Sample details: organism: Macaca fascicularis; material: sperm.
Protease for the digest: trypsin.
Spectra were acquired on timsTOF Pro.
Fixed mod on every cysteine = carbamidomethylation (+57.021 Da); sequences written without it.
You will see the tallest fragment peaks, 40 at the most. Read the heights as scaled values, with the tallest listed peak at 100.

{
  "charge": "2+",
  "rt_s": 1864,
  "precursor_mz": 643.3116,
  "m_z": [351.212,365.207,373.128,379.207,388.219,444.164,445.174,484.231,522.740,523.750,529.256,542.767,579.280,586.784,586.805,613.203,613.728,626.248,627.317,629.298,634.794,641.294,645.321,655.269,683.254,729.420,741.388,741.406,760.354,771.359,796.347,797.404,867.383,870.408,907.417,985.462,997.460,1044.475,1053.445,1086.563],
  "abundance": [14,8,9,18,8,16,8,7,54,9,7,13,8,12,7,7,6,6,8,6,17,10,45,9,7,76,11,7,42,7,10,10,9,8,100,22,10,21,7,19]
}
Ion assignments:
- y3 +VNR, 388.22
- y5 +QE, 645.32
- y6 +D, 760.35
- y7 +F, 907.42
- y8 +H, 1044.48
- y8 2+, 522.74
- y9 2+ +L, 579.28
- b4, 379.21
- b6 +FD, 641.29
- b9 +QEV, 997.46
- y5-H2O, 627.32
- a4, 351.21
- prec-NH3 2+, 634.79
- int. DQE, 373.13
Proposed peptide: AGLHFDQEVNR, near certain, 99%
Modified residues: none | Elemental formula: C55H84N18O18 | Theoretical neutral mass: 1284.6211 Da | Intensity explained: 54% | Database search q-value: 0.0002 | Peptide ends: one end was not made by the enzyme | Residues the ladder does not order: A1-G2, Q7-E8, N10-R11